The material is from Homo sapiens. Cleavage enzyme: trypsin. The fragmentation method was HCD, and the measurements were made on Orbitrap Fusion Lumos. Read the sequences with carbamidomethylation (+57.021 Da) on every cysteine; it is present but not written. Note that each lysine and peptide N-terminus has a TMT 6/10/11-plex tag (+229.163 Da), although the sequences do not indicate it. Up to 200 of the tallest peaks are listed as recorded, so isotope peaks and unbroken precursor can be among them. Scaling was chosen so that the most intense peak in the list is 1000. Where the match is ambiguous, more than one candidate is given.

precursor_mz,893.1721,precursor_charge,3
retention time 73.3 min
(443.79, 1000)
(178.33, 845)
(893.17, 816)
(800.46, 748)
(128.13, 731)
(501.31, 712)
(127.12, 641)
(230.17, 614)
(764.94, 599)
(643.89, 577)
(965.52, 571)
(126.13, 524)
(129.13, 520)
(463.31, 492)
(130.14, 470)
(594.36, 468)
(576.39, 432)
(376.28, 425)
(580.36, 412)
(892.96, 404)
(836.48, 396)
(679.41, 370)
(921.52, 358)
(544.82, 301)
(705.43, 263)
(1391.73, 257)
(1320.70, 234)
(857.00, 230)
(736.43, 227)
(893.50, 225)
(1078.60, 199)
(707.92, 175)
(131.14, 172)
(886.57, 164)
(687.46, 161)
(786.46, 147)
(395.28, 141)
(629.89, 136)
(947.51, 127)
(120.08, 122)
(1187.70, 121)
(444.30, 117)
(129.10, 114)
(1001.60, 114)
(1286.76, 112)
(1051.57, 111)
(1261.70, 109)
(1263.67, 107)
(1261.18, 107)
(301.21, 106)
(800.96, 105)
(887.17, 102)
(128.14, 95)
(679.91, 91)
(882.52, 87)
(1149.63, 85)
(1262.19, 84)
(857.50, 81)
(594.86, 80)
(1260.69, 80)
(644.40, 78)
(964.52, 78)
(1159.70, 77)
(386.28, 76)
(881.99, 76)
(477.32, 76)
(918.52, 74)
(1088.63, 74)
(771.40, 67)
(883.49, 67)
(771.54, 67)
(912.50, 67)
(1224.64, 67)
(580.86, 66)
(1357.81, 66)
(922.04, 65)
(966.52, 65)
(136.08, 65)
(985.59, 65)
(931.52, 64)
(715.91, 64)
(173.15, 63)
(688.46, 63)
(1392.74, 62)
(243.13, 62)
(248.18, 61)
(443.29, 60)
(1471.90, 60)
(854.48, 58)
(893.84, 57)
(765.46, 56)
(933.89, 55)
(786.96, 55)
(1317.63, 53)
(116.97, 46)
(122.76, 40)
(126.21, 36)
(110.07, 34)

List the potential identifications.
AIKN[Deamidated]DSVVAGGGAIEMELSK
P(correct): 0.99

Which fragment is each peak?
- reporter, 126.13
- reporter, 127.12
- reporter, 128.13
- reporter, 129.13
- reporter, 130.14
- reporter, 131.14
- cleaved tag, 230.17
- internal IE, 243.13
- b1, 301.21
- y1, 376.28
- b3^2, 386.28
- b4^2, 443.79
- b4^2 13C, 444.30
- y2, 463.31
- b5^2, 501.31
- b6^2, 544.82
- y3, 576.39
- b7^2, 594.36
- b7^2 13C, 594.86
- b8^2, 643.89
- b8^2 13C, 644.40
- b9^2, 679.41
- b9^2 13C, 679.91
- y4, 705.43
- b10^2, 707.92
- b11^2, 736.43
- b12^2, 764.94
- b3, 771.54
- b13^2, 800.46
- b13^2 13C, 800.96
- y5, 836.48
- b14^2, 857.00
- b14^2 13C, 857.50
- b4, 886.57
- parent-H2O^3, 887.17
- parent^3, 893.17
- b15^2, 921.52
- y6-H2O, 947.51
- y6, 965.52
- y6 13C, 966.52
- b5, 1001.60
- b17^2, 1051.57
- y7, 1078.60
- b6, 1088.63
- y8, 1149.63
- b7, 1187.70
- y10, 1263.67
- b8, 1286.76
- y11, 1320.70
- b9, 1357.81
- y12, 1391.73
- y12 13C, 1392.74

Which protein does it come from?
T-complex protein 1 subunit eta (CCT7, Q99832), residues 399 to 418.

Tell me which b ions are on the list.
b1, b3, b4, b5, b6, b7, b8, b9, b10, b11, b12, b13, b14, b15 and b17.

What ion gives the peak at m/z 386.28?
The peak at m/z 386.28 belongs to b3^2, i.e. the first 3 residues (AIK), charge 2+.